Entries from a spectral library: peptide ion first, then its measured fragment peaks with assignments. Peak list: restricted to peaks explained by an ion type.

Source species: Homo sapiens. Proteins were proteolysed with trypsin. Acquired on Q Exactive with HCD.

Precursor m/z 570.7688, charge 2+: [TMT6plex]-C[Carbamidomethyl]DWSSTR
1) Peak: 157.1083, Intensity: 4 [y1-H2O]
2) Peak: 158.0925, Intensity: 20 [y1-NH3]
3) Peak: 159.0915, Intensity: 16 [immonium W]
4) Peak: 161.0919, Intensity: 2 [internal ST-CO]
5) Peak: 171.0767, Intensity: 3 [internal ST-H2O]
6) Peak: 175.1189, Intensity: 58 [y1]
7) Peak: 189.0869, Intensity: 3 [internal ST]
8) Peak: 230.1700, Intensity: 49 [cleaved tag]
9) Peak: 258.1562, Intensity: 2 [y2-H2O]
10) Peak: 259.1398, Intensity: 11 [y2-NH3]
11) Peak: 274.1190, Intensity: 3 [internal WS]
12) Peak: 276.1663, Intensity: 6 [y2]
13) Peak: 302.1136, Intensity: 2 [internal DW]
14) Peak: 346.1723, Intensity: 4 [y3-NH3]
15) Peak: 362.2056, Intensity: 14 [a1]
16) Peak: 363.1981, Intensity: 3 [y3]
17) Peak: 390.2007, Intensity: 21 [b1]
18) Peak: 450.2312, Intensity: 4 [y4]
19) Peak: 505.2274, Intensity: 100 [b2]
20) Peak: 561.7654, Intensity: 10 [prec-H2O²⁺]
21) Peak: 618.2980, Intensity: 4 [y5-H2O]
22) Peak: 619.2816, Intensity: 4 [y5-NH3]
23) Peak: 636.3095, Intensity: 78 [y5]
24) Peak: 663.3127, Intensity: 13 [a3]
25) Peak: 691.3045, Intensity: 19 [b3]
26) Peak: 750.3454, Intensity: 5 [a4]
27) Peak: 751.3396, Intensity: 11 [y6]
28) Peak: 760.3291, Intensity: 11 [b4-H2O]
29) Peak: 778.3404, Intensity: 21 [b4]
30) Peak: 837.3755, Intensity: 5 [a5]
31) Peak: 847.3618, Intensity: 9 [b5-H2O]
32) Peak: 865.3674, Intensity: 10 [b5]
Assignment confidence: 99%

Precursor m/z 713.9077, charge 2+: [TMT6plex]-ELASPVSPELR
1) Peak: 157.0968, Intensity: 3 [internal SP-CO]
2) Peak: 158.0922, Intensity: 15 [y1-NH3]
3) Peak: 175.1188, Intensity: 65 [y1]
4) Peak: 185.0919, Intensity: 10 [internal SP]
5) Peak: 199.1076, Intensity: 7 [internal PE-CO]
6) Peak: 227.1023, Intensity: 17 [internal PE]
7) Peak: 230.1699, Intensity: 84 [cleaved tag]
8) Peak: 266.1499, Intensity: 12 [internal SPV-H2O]
9) Peak: 271.1758, Intensity: 22 [y2-NH3]
10) Peak: 284.1605, Intensity: 13 [internal SPV]
11) Peak: 288.2026, Intensity: 100 [y2]
12) Peak: 314.1345, Intensity: 13 [internal SPE]
13) Peak: 331.2177, Intensity: 44 [a1]
14) Peak: 340.1869, Intensity: 11 [internal PEL]
15) Peak: 359.2124, Intensity: 93 [b1]
16) Peak: 427.2201, Intensity: 3 [internal SPEL]
17) Peak: 444.3018, Intensity: 15 [a2]
18) Peak: 472.2968, Intensity: 50 [b2]
19) Peak: 497.2719, Intensity: 33 [y4-NH3]
20) Peak: 514.2990, Intensity: 18 [y4]
21) Peak: 515.3405, Intensity: 7 [a3]
22) Peak: 525.7990, Intensity: 2 [y10-H2O²⁺]
23) Peak: 543.3339, Intensity: 59 [b3]
24) Peak: 584.3039, Intensity: 11 [y5-NH3]
25) Peak: 601.3308, Intensity: 10 [y5]
26) Peak: 602.3701, Intensity: 12 [a4]
27) Peak: 612.3550, Intensity: 18 [b4-H2O]
28) Peak: 630.3653, Intensity: 82 [b4]
29) Peak: 704.9048, Intensity: 10 [prec-H2O²⁺]
30) Peak: 709.4062, Intensity: 4 [b5-H2O]
31) Peak: 727.4191, Intensity: 3 [b5]
32) Peak: 780.4267, Intensity: 7 [y7-NH3]
33) Peak: 797.4512, Intensity: 36 [y7]
34) Peak: 798.4918, Intensity: 10 [a6]
35) Peak: 826.4861, Intensity: 28 [b6]
36) Peak: 884.4814, Intensity: 28 [y8]
37) Peak: 895.5070, Intensity: 14 [b7-H2O]
38) Peak: 913.5208, Intensity: 25 [b7]
39) Peak: 955.5193, Intensity: 39 [y9]
40) Peak: 1068.6041, Intensity: 48 [y10]
41) Peak: 1139.6066, Intensity: 20 [b9]
Assignment confidence: 99%

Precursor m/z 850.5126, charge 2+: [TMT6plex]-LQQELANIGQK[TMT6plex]
1) Peak: 230.1700, Intensity: 100 [cleaved tag]
2) Peak: 315.2593, Intensity: 13 [a1]
3) Peak: 343.2542, Intensity: 17 [b1]
4) Peak: 376.2756, Intensity: 29 [y1]
5) Peak: 471.3133, Intensity: 13 [b2]
6) Peak: 561.3570, Intensity: 22 [y3]
7) Peak: 599.3708, Intensity: 11 [b3]
8) Peak: 657.4115, Intensity: 13 [y4-NH3]
9) Peak: 728.4147, Intensity: 19 [b4]
10) Peak: 788.4805, Intensity: 5 [y5]
11) Peak: 841.4989, Intensity: 16 [b5]
12) Peak: 859.5209, Intensity: 4 [y6]
13) Peak: 912.5305, Intensity: 6 [b6]
14) Peak: 972.6024, Intensity: 4 [y7]
15) Peak: 1026.5753, Intensity: 12 [b7]
Assignment confidence: 99%

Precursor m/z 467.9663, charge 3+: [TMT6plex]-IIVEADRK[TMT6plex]
1) Peak: 230.1701, Intensity: 100 [cleaved tag]
2) Peak: 258.1784, Intensity: 3 [y2-NH3²⁺]
3) Peak: 266.6920, Intensity: 27 [y2²⁺]
4) Peak: 315.2587, Intensity: 13 [a1]
5) Peak: 315.6929, Intensity: 1 [y3-NH3²⁺]
6) Peak: 343.2543, Intensity: 26 [b1]
7) Peak: 351.2101, Intensity: 2 [y4-NH3²⁺]
8) Peak: 359.7238, Intensity: 24 [y4²⁺]
9) Peak: 376.2755, Intensity: 38 [y1]
10) Peak: 424.2440, Intensity: 2 [y5²⁺]
11) Peak: 428.3437, Intensity: 4 [a2]
12) Peak: 456.3381, Intensity: 36 [b2]
13) Peak: 473.7805, Intensity: 4 [y6²⁺]
14) Peak: 515.3495, Intensity: 8 [y2-NH3]
15) Peak: 527.4124, Intensity: 3 [a3]
16) Peak: 530.3197, Intensity: 13 [y7²⁺]
17) Peak: 532.3771, Intensity: 4 [y2]
18) Peak: 555.4072, Intensity: 24 [b3]
19) Peak: 630.3768, Intensity: 11 [y3-NH3]
20) Peak: 656.4515, Intensity: 3 [a4]
21) Peak: 684.4495, Intensity: 19 [b4]
22) Peak: 701.4134, Intensity: 10 [y4-NH3]
23) Peak: 718.4389, Intensity: 2 [y4]
24) Peak: 830.4580, Intensity: 5 [y5-NH3]
25) Peak: 847.4863, Intensity: 2 [y5]
26) Peak: 870.5133, Intensity: 9 [b6]
27) Peak: 929.5258, Intensity: 3 [y6-NH3]
28) Peak: 946.5456, Intensity: 1 [y6]
29) Peak: 1059.6345, Intensity: 2 [y7]
Assignment confidence: 99%

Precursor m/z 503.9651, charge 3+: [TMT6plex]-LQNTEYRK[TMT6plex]
1) Peak: 136.0758, Intensity: 16 [immonium Y]
2) Peak: 230.1701, Intensity: 100 [cleaved tag]
3) Peak: 258.1786, Intensity: 2 [y2-NH3²⁺]
4) Peak: 266.6922, Intensity: 2 [y2²⁺]
5) Peak: 315.2592, Intensity: 11 [a1]
6) Peak: 339.7106, Intensity: 2 [y3-NH3²⁺]
7) Peak: 343.2538, Intensity: 18 [b1]
8) Peak: 348.2237, Intensity: 51 [y3²⁺]
9) Peak: 376.2758, Intensity: 45 [y1]
10) Peak: 471.3131, Intensity: 21 [b2]
11) Peak: 515.3501, Intensity: 11 [y2-NH3]
12) Peak: 557.3602, Intensity: 2 [a3]
13) Peak: 575.8088, Intensity: 5 [y7-NH3²⁺]
14) Peak: 584.3171, Intensity: 12 [y7²⁺]
15) Peak: 585.3557, Intensity: 21 [b3]
16) Peak: 658.4086, Intensity: 8 [a4]
17) Peak: 677.4301, Intensity: 2 [y3-H2O]
18) Peak: 686.4039, Intensity: 12 [b4]
19) Peak: 787.4481, Intensity: 7 [a5]
20) Peak: 807.4543, Intensity: 6 [y4-NH3]
21) Peak: 815.4451, Intensity: 17 [b5]
22) Peak: 908.5000, Intensity: 2 [y5-NH3]
23) Peak: 925.5260, Intensity: 2 [y5]
24) Peak: 1022.5485, Intensity: 2 [y6-NH3]
25) Peak: 1150.6089, Intensity: 2 [y7-NH3]
Assignment confidence: 99%

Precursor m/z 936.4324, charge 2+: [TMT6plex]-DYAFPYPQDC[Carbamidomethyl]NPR
1) Peak: 120.0809, Intensity: 4 [immonium F]
2) Peak: 133.0431, Intensity: 3 [immonium C(cam)]
3) Peak: 175.1188, Intensity: 10 [y1]
4) Peak: 226.1186, Intensity: 12 [internal PQ]
5) Peak: 230.1701, Intensity: 45 [cleaved tag]
6) Peak: 255.1450, Intensity: 27 [y2-NH3]
7) Peak: 272.1714, Intensity: 14 [y2]
8) Peak: 341.1458, Intensity: 14 [internal PQD]
9) Peak: 345.1971, Intensity: 64 [b1]
10) Peak: 480.2664, Intensity: 43 [a2]
11) Peak: 508.2614, Intensity: 63 [b2]
12) Peak: 546.2457, Intensity: 87 [y4]
13) Peak: 551.3020, Intensity: 28 [a3]
14) Peak: 579.2985, Intensity: 95 [b3]
15) Peak: 698.3721, Intensity: 49 [a4]
16) Peak: 726.3671, Intensity: 87 [b4]
17) Peak: 823.4255, Intensity: 9 [b5]
18) Peak: 869.3574, Intensity: 9 [y7-NH3]
19) Peak: 886.3784, Intensity: 48 [y7]
20) Peak: 958.4914, Intensity: 11 [a6]
21) Peak: 986.4772, Intensity: 9 [b6]
22) Peak: 1146.4976, Intensity: 100 [y9]
23) Peak: 1293.5687, Intensity: 13 [y10]
24) Peak: 1364.6023, Intensity: 12 [y11]
25) Peak: 1527.6716, Intensity: 39 [y12]
Assignment confidence: 99%